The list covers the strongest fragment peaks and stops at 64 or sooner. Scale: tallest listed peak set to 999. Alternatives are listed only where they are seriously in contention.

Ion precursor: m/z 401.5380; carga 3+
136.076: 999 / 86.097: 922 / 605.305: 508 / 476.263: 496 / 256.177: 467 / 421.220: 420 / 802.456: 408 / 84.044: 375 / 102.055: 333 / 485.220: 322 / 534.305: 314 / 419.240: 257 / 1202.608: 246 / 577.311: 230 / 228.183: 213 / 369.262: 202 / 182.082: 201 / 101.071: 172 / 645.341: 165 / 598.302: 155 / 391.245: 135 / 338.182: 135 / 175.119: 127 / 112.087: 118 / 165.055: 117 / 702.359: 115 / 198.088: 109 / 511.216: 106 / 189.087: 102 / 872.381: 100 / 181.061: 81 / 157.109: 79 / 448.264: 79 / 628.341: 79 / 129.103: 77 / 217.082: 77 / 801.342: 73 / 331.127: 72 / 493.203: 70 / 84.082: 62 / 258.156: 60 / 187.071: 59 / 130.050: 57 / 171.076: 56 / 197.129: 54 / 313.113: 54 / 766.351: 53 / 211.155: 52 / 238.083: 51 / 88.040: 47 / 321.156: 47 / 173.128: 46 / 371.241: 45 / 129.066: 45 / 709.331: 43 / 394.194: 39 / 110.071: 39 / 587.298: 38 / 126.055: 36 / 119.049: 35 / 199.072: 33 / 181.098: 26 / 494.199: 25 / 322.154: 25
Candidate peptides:
#1 RVYGELM[Oxidation]RY (prob. 99%)
Precursor error: +0.7 ppm | Explained intensity: 68% | Bond coverage: 7 of 8 | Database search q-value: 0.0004 | Source protein: Formin-binding protein 1-like (FNBP1L, Q5T0N5) | Protein positions: 96-104 | Neutral mass: 1201.592 Da
Peak assignments:
mz,ion
84.044,Imm-E-H2O
86.097,Imm-L/I
102.055,Imm-E
112.087,Imm-R-NH3
136.076,Imm-Y
182.082,y1+
187.071,int(GE)
228.183,a2+
256.177,b2+
321.156,y2-NH3+
338.182,y2+
391.245,a3+
419.240,b3+
421.220,y3-CH4SO+
476.263,b4+
485.220,y3+
534.305,y4-CH4SO+
577.311,a5+
587.298,b5-H2O+
598.302,y4+
605.305,b5+
709.331,y5-H2O+
766.351,y6-H2O+
1202.608,p+

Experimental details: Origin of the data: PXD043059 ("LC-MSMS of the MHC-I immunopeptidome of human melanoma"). In terms of species, the sample is from Homo sapiens. The sample: extract: MHC class I immunoprecipitated peptides. Undigested sample; no protease applied. Instrument of acquisition: orbitrap.